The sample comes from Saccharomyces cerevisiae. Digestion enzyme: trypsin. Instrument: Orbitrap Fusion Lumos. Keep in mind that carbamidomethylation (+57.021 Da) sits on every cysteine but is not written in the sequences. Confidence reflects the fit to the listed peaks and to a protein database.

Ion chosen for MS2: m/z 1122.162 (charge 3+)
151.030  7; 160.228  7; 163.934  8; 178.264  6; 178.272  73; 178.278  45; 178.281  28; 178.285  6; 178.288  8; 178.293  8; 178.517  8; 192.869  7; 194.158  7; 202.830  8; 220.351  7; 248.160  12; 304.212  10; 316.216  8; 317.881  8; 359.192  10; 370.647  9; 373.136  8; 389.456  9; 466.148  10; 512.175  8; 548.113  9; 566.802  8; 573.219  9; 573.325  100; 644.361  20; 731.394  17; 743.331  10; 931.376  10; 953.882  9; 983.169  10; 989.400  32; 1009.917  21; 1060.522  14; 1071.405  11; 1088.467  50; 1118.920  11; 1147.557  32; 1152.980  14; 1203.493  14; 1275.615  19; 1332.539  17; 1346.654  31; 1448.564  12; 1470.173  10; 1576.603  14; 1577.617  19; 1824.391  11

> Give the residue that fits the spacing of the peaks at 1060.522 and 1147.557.
Gap 87.035: serine (S), residue mass 87.032.

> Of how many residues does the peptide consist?
A total of 30 residues.

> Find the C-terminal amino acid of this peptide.
Lysine, written K.

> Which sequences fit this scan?
* (+42.01)-SNEVDRMDVDEDESQNIAQSSNQSAPVETK 0.99

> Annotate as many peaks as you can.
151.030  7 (unknown); 160.228  7 (unknown); 163.934  8 (unknown); 178.264  6 (unknown); 178.272  73 (unknown); 178.278  45 (unknown); 178.281  28 (unknown); 178.285  6 (unknown); 178.288  8 (unknown); 178.293  8 (unknown); 178.517  8 (unknown); 192.869  7 (unknown); 194.158  7 (unknown); 202.830  8 (unknown); 220.351  7 (unknown); 248.160  12 (y2); 304.212  10 (unknown); 316.216  8 (unknown); 317.881  8 (unknown); 359.192  10 (y3-H2O); 370.647  9 (unknown); 373.136  8 (b3); 389.456  9 (unknown); 466.148  10 (unknown); 512.175  8 (unknown); 548.113  9 (unknown); 566.802  8 (unknown); 573.219  9 (unknown); 573.325  100 (y5); 644.361  20 (y6); 731.394  17 (y7); 743.331  10 (b6); 931.376  10 (unknown); 953.882  9 (unknown); 983.169  10 (unknown); 989.400  32 (b8); 1009.917  21 (b17++); 1060.522  14 (y10); 1071.405  11 (unknown); 1088.467  50 (b9); 1118.920  11 (unknown); 1147.557  32 (y11); 1152.980  14 (b20++); 1203.493  14 (b10); 1275.615  19 (y12); 1332.539  17 (b11); 1346.654  31 (y13); 1448.564  12 (unknown); 1470.173  10 (unknown); 1576.603  14 (b13); 1577.617  19 (b13 M+1); 1824.391  11 (unknown)

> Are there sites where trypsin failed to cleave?
Yes, 1; the enzyme did not cut after R6.

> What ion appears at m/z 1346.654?
Peak at m/z 1346.654, assigned y13: the last 13 residues (AQSSNQSAPVETK), charge 1+.

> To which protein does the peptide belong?
RING-box protein HRT1 (HRT1, Q08273), residues 2 to 31.